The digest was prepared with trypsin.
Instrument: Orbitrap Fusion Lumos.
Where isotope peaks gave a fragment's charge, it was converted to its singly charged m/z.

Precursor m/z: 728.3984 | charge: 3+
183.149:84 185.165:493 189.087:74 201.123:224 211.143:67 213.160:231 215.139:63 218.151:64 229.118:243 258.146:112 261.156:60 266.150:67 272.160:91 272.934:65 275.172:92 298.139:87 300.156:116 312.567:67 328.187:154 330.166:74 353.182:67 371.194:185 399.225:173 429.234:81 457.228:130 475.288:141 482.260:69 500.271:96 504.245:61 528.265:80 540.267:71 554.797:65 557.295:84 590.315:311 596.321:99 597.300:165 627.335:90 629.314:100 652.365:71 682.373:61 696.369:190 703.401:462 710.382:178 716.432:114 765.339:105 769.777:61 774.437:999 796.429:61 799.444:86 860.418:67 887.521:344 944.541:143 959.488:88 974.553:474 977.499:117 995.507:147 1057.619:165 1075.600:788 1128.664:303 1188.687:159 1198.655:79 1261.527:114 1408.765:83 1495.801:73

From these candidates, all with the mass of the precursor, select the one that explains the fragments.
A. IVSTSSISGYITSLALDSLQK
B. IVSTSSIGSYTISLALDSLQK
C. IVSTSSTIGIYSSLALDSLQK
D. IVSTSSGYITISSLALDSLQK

The answer is A, IVSTSSISGYITSLALDSLQK.

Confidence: 0.99
Peak assignments: 185.17 -> a2, 189.09 -> internal ST, 201.12 -> internal SI, 213.16 -> b2, 215.14 -> internal IT, 229.12 -> internal LD, 258.15 -> y2-NH3, 272.16 -> internal SLA, 275.17 -> y2, 300.16 -> internal ALD, 429.23 -> internal LDSL, 475.29 -> y4, 557.30 -> b6-H2O, 590.32 -> y5, 696.37 -> y13-NH3++, 703.40 -> y6, 774.44 -> y7, 796.43 -> y15-NH3++, 887.52 -> y8, 974.55 -> y9, 977.50 -> b10-H2O, 995.51 -> b10, 1075.60 -> y10, 1188.69 -> y11, 1408.77 -> y13, 1495.80 -> y14